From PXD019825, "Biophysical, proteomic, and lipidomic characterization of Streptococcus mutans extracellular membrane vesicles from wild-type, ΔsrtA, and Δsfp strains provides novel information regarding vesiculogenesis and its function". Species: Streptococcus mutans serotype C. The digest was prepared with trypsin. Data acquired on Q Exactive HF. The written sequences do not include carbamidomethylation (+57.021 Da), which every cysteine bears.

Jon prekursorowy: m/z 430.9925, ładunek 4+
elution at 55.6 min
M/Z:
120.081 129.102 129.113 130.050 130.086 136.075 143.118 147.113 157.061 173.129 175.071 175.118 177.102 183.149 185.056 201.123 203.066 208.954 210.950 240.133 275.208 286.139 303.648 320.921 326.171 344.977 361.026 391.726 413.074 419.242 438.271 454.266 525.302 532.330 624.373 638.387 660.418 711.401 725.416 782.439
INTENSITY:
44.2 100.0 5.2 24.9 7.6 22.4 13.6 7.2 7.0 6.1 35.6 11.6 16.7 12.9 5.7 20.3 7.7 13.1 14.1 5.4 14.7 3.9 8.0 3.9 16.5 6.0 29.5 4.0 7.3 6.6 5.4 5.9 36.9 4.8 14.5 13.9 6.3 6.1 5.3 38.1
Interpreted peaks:
y1 +K 147.113
y2 +K 275.208
y3 +Y 438.271
y4 +S 525.302
y5 +I 638.387
y6 +S 725.416
y7 +G 782.439
y7^2 391.726
b2 +DS 203.066
b7 711.401
y1-H2O 129.102
y1-NH3 130.086
b2-H2O 185.056
a2 175.071
internal DIG 286.139
internal PID 326.171
internal KPID 454.266
Imm-Y 136.075
Possible identities:
1. DSGLKPIDIGSISYKK | 99%
Mods: none
Chemical formula: C77H129N19O25
Explained intensity: 54%
Bond coverage: 9 of 15
Taxon: Streptococcus mutans
Precursor neutral mass: 1719.941 Da
Stretches of unproven order: D1-S2, G3-I7, D8-I9